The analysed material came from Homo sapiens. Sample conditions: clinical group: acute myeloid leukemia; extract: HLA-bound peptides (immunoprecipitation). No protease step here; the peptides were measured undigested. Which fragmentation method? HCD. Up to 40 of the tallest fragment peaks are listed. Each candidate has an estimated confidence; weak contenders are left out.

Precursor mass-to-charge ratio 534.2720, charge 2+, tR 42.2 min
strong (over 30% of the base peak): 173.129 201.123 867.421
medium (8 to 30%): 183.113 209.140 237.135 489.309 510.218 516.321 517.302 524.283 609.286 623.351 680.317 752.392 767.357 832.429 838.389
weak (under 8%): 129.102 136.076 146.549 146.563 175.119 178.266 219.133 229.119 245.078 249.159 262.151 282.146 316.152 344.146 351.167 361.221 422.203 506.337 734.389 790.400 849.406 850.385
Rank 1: TVDEVYVSR
Est. probability: 99%
Mods: none
Theoretical neutral mass: 1066.5295 Da
Share of listed intensity explained: 60%
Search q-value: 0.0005
Protein: Signal transducer and activator of transcription 2 (STAT2, P52630)
Protein positions: 828-836
Order taken from the database: T1-V2
Interpreted peaks:
136.076: imm. Y
173.129: a2
175.119: y1
183.113: b2-H2O
201.123: b2
229.119: EV internal
245.078: DE internal
262.151: y2
316.152: b3
344.146: VDE internal
361.221: y3
524.283: y4
623.351: y5
734.389: y6-H2O
752.392: y6
849.406: y7-H2O
867.421: y7